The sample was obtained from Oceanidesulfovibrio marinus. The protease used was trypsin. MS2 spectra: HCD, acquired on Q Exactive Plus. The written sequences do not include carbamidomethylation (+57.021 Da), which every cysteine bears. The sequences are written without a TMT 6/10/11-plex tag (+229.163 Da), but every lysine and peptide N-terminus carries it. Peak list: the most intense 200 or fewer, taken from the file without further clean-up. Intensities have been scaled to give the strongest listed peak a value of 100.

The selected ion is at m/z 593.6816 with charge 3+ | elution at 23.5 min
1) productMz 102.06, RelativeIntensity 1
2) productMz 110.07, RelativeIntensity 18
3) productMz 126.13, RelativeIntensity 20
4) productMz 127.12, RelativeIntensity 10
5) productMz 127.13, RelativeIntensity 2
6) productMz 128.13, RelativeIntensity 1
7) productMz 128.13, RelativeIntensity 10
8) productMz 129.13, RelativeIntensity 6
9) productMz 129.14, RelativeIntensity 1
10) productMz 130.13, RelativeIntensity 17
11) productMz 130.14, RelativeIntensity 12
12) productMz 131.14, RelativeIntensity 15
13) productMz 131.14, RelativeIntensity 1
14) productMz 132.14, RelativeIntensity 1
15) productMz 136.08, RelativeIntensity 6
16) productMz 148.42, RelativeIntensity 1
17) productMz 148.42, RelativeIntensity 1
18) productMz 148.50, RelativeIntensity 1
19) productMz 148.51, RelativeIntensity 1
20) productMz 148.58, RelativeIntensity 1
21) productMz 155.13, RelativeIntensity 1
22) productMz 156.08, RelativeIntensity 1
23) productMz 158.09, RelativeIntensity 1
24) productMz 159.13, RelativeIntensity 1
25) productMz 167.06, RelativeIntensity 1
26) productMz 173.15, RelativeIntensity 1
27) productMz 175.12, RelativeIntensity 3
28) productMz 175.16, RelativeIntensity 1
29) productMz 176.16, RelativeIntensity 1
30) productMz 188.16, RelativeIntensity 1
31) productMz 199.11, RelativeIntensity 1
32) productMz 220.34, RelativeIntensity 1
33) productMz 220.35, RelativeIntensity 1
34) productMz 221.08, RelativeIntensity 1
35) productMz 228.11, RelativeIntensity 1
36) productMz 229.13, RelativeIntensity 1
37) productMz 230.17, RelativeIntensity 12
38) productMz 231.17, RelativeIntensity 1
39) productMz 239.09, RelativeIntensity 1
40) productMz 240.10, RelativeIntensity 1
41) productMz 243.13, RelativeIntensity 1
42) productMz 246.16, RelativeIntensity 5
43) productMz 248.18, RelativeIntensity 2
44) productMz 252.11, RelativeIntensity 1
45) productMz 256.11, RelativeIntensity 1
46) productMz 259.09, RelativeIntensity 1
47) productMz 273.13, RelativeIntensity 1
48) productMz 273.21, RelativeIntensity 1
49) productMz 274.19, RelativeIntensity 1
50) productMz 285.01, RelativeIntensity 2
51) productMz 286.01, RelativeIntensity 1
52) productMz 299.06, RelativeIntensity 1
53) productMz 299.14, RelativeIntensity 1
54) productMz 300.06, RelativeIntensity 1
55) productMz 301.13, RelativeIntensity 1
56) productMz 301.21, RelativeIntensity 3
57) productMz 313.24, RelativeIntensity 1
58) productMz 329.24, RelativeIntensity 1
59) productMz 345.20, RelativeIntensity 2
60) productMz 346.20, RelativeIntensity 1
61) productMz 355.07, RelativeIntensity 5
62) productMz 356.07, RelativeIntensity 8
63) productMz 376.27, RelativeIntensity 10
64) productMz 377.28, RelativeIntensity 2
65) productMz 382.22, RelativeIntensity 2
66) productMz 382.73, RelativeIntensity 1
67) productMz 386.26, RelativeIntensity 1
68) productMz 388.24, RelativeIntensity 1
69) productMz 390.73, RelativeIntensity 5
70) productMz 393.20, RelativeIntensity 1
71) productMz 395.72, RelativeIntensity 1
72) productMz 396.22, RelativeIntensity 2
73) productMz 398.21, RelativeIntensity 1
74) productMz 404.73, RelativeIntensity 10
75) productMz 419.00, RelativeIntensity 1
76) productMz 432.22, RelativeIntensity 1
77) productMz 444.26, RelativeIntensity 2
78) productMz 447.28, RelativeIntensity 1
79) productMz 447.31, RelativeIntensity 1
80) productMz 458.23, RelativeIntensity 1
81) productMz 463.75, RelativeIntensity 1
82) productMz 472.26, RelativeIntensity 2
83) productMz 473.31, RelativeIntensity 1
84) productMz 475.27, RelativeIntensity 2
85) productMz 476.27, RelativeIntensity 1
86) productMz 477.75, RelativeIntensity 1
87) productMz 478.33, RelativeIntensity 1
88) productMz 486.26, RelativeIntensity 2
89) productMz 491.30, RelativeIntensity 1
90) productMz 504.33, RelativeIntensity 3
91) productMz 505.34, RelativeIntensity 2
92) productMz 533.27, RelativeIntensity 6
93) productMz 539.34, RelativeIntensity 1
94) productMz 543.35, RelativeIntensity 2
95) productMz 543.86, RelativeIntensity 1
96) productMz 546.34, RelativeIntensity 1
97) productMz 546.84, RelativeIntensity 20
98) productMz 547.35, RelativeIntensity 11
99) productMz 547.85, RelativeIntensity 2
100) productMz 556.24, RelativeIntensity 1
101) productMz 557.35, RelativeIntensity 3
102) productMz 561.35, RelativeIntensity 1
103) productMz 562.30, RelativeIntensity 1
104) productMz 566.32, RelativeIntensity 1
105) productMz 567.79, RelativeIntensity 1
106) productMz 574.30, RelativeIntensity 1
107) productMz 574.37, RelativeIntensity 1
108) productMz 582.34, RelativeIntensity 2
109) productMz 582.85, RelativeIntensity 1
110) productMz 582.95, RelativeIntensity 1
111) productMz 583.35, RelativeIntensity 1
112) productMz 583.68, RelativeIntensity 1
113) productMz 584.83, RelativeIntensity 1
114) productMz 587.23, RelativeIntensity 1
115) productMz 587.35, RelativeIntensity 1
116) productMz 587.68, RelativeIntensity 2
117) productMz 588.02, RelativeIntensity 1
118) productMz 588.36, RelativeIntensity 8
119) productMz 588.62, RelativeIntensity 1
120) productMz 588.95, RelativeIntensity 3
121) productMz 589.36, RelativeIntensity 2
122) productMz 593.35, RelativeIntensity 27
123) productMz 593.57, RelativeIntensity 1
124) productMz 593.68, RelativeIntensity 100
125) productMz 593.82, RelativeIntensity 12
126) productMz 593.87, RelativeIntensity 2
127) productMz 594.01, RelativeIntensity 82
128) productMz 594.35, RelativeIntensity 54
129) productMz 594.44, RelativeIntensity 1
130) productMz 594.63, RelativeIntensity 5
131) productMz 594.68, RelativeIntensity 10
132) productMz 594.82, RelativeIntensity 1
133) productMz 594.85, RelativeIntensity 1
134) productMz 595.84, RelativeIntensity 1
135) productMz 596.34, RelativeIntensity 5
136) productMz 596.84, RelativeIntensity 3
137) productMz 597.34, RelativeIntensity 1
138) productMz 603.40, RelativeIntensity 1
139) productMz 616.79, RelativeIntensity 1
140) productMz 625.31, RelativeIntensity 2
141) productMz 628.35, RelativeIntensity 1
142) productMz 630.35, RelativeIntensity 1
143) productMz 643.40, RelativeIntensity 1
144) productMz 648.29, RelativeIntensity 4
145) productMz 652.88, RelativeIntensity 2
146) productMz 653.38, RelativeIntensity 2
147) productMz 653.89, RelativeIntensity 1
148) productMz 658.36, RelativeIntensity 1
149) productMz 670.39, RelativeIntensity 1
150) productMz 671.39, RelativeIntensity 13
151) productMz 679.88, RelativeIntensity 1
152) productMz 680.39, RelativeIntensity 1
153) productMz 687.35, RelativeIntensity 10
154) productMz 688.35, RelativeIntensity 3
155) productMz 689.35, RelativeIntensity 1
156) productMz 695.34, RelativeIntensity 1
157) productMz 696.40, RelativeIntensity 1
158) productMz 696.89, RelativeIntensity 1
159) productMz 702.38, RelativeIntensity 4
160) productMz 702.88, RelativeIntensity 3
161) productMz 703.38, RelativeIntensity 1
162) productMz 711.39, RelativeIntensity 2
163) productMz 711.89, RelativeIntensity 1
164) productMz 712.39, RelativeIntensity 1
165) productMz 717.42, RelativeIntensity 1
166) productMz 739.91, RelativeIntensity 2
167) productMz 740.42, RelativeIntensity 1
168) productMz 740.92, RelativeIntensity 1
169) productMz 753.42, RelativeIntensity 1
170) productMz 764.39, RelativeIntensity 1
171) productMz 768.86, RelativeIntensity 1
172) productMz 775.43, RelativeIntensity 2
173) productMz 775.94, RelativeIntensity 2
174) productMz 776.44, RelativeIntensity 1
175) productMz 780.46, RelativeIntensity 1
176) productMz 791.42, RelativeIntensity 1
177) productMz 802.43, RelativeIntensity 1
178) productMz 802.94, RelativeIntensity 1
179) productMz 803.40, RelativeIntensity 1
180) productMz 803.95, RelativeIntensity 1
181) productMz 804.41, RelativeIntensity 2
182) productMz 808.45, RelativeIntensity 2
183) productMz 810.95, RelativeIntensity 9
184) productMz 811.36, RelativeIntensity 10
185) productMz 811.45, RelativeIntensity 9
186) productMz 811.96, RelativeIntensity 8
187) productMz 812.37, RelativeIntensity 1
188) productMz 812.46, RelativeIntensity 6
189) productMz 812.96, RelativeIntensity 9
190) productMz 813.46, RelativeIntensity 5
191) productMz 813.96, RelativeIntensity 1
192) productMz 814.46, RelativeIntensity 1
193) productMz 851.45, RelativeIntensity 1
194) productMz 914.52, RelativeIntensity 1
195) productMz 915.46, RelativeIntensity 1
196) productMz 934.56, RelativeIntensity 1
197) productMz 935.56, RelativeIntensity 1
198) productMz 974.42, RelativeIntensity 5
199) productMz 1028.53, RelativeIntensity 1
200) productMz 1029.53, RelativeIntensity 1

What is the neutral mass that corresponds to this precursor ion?
Take the m/z, subtract 1.00728, multiply what remains by 3, and you get 1778.023 Da.

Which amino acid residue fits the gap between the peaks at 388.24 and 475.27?
The gap is 87.03, which matches serine (S), residue mass 87.03.

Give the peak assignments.
376.27 y1+ +K; 491.30 y2+ +D; 246.16 y2++; 588.36 y3+ +P; 473.31 y4++ +K; 546.84 y5++ +F; 652.88 y7++ +PD; 696.40 y8++ +S; 739.91 y9++ +S; 301.21 b1+ +A; 388.24 b2+ +S; 475.27 b3+ +S; 687.35 b5+ +PD; 596.34 b7++ +FK; 702.38 b9++ +PD; 595.84 y6-NH3++; 273.21 a1+; 447.28 a3+; 587.68 precursor-H2O+++; 593.68 precursor+++; 717.42 internal PDFK; 230.17 cleaved tag; 126.13 reporter; 127.12 reporter; 127.13 reporter; 128.13 reporter; 128.13 reporter; 129.13 reporter; 129.14 reporter; 130.13 reporter; 130.14 reporter; 131.14 reporter; 131.14 reporter; 132.14 reporter isotope; 231.17 cleaved tag isotope; 377.28 y1+ isotope; 476.27 b3+ isotope; 547.35 y5++ isotope; 547.85 y5++ 2nd isotope; 588.02 precursor-H2O+++ isotope; 589.36 y3+ isotope; 594.01 precursor+++ isotope; 594.35 precursor+++ 2nd isotope; 594.68 precursor+++ 3rd isotope; 596.84 b7++ isotope; 597.34 b7++ 2nd isotope; 653.38 y7++ isotope; 653.89 y7++ 2nd isotope; 688.35 b5+ isotope; 689.35 b5+ 2nd isotope; 702.88 b9++ isotope; 703.38 b9++ 2nd isotope; 740.42 y9++ isotope; 740.92 y9++ 2nd isotope

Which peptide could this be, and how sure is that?
ASSPDFKPDK
P(correct): 99%
Apparently also in the isolation window: DVLNHYYDTGEAR [z=3] - 175.12 y1+; 432.22 y4+; 444.26 b2+; 533.27 y5+; 557.35 b3+; 648.29 y6+; 671.39 b4+; 808.45 b5+; 811.36 y7+; 974.42 y8+